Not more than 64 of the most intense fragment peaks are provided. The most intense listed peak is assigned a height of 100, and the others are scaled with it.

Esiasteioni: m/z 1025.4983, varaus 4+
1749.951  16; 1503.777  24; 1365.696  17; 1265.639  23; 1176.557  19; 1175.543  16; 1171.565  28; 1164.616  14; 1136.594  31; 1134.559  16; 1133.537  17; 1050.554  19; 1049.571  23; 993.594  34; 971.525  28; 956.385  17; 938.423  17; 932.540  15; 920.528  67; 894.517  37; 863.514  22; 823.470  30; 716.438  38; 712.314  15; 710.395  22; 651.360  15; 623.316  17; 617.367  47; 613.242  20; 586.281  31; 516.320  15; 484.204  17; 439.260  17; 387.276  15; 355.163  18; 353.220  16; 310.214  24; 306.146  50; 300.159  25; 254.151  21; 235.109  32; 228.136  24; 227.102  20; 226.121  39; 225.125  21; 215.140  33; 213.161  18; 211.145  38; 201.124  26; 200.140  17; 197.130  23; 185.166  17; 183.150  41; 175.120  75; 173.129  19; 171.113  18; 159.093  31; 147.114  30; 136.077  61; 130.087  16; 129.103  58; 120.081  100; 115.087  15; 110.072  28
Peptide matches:
#1 VRDPELLAVQEDLGTLPQEEEVEDEESEGFVTEIVR | 90%
Chemical formula: C176H280N44O68 | Mass error: -4.0 ppm | Explained intensity: 39% | Residues the ladder does not order: V1-L6, Q10-D12, L13-L16, P17-E25, I34-V35
Peaks accounted for:
1749.951  16 (b16); 1503.777  24 (?); 1365.696  17 (b12); 1265.639  23 (y11); 1176.557  19 (?); 1175.543  16 (y20++); 1171.565  28 (?); 1164.616  14 (?); 1136.594  31 (y10); 1134.559  16 (?); 1133.537  17 (?); 1050.554  19 (?); 1049.571  23 (y9); 993.594  34 (b9); 971.525  28 (?); 956.385  17 (?); 938.423  17 (?); 932.540  15 (?); 920.528  67 (y8); 894.517  37 (b8); 863.514  22 (y7); 823.470  30 (b7); 716.438  38 (y6); 712.314  15 (?); 710.395  22 (b6); 651.360  15 (?); 623.316  17 (?); 617.367  47 (y5); 613.242  20 (?); 586.281  31 (?); 516.320  15 (y4); 484.204  17 (?); 439.260  17 (?); 387.276  15 (y3); 355.163  18 (int(PQE)); 353.220  16 (?); 310.214  24 (?); 306.146  50 (?); 300.159  25 (?); 254.151  21 (?); 235.109  32 (?); 228.136  24 (?); 227.102  20 (?); 226.121  39 (b4-NH3++); 225.125  21 (?); 215.140  33 (?); 213.161  18 (?); 211.145  38 (?); 201.124  26 (?); 200.140  17 (?); 197.130  23 (?); 185.166  17 (?); 183.150  41 (?); 175.120  75 (y1); 173.129  19 (?); 171.113  18 (?); 159.093  31 (?); 147.114  30 (?); 136.077  61 (?); 130.087  16 (?); 129.103  58 (?); 120.081  100 (imm F); 115.087  15 (?); 110.072  28 (?)

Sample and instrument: Peptides were produced with trypsin as the protease. Fragmentation: HCD.